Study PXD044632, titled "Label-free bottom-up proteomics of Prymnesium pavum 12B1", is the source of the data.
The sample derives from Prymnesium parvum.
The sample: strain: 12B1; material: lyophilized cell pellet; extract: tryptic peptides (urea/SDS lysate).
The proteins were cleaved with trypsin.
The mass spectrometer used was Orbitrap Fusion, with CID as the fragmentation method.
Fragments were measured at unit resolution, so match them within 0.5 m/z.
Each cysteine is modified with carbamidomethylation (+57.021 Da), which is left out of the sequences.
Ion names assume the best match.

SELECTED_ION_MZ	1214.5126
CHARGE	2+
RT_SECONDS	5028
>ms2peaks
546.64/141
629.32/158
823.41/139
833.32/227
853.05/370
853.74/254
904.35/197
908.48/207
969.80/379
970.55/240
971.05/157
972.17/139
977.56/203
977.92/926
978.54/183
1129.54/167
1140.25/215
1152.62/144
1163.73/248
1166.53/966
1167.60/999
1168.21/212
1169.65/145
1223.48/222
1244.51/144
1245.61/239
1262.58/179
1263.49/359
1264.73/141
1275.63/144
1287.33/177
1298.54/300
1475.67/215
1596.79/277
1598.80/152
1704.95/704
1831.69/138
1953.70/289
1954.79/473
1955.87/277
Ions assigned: y10 1166.53 | y19 1953.70 | y19++ 977.56 | b15 1262.58 | b8 629.32 | b15-H2O 1244.51 | y7 823.41
Sequence: SASAASPGSGSEAAMPDMSEMSLEK, 60%
Measured neutral mass: 2427.011 Da